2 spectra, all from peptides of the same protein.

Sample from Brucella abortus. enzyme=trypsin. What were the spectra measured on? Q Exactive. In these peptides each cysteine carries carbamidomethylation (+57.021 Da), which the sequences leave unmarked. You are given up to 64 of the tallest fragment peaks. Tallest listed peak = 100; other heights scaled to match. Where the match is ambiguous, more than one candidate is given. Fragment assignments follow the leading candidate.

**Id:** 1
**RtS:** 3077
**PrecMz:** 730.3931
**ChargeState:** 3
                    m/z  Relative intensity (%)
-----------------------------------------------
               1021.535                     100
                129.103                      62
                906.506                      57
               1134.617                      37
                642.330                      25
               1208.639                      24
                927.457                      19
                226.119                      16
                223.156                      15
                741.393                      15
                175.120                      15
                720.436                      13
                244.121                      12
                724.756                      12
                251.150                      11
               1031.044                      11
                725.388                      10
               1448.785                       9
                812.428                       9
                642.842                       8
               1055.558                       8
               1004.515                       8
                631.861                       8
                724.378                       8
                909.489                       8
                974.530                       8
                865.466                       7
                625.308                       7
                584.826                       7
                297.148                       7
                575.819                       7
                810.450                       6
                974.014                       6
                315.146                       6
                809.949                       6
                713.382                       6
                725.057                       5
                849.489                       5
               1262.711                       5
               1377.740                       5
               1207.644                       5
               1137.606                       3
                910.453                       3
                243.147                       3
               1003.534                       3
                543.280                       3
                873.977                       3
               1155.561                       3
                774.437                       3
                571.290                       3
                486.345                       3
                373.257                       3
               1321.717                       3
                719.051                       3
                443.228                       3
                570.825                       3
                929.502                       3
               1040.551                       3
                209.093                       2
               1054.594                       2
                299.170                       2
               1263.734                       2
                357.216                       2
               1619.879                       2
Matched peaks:
- y1, 175.120
- y3, 373.257
- y4, 486.345
- y6, 720.436
- y7, 849.489
- y8, 906.506
- y9, 1021.535
- y10, 1134.617
- y11, 1262.711
- y11++, 631.861
- y12, 1377.740
- y13, 1448.785
- y14++, 774.437
- y15++, 809.949
- y16++, 873.977
- y17++, 909.489
- y18++, 974.014
- y19++, 1031.044
- b2, 243.147
- b4, 443.228
- b5, 571.290
- b6, 642.330
- b7, 741.393
- b8, 812.428
- b9, 927.457
- b10, 1055.558
- b11++, 584.826
- y9-H2O, 1003.534
- y9-NH3, 1004.515
- y16-NH3++, 865.466
- b2-NH3, 226.119
- b11-H2O++, 575.819
- prec-H2O+++, 724.378
- internal-QAV, 299.170
- internal-DKL, 357.216
- y15++ isotope, 810.450
Peptide matches:
#1 KNEAQAVADKLN(deam)GESFIVVR: confident

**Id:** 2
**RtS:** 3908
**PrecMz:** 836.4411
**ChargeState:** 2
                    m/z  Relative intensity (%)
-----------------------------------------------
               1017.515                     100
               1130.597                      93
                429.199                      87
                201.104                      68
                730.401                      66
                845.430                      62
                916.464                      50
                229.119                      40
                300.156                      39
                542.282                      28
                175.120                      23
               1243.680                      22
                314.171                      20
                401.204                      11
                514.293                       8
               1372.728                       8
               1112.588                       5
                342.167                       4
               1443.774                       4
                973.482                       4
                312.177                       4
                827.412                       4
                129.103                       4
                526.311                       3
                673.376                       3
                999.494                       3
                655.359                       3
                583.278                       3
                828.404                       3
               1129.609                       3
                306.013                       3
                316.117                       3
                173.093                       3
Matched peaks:
- y1, 175.120
- y2, 312.177
- y4, 526.311
- y5, 673.376
- y6, 730.401
- y7, 845.430
- y8, 916.464
- y9, 1017.515
- y10, 1130.597
- y11, 1243.680
- y12, 1372.728
- y13, 1443.774
- b2, 229.119
- b3, 300.156
- b4, 429.199
- b5, 542.282
- b10, 999.494
- y7-H2O, 827.412
- y7-NH3, 828.404
- y10-H2O, 1112.588
- a4, 401.204
- internal-TA, 173.093
- internal-IAE, 314.171
Peptide matches:
#1 DIAEIITAN(deam)GFTLHR: confident

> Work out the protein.
Large ribosomal subunit protein bL9 (rplI, Q57ER5).

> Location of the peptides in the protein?
KNEAQAVADKLNGESFIVVR (62-81), DIAEIITANGFTLHR (97-111).

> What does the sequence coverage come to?
35 out of 189 residues (19%).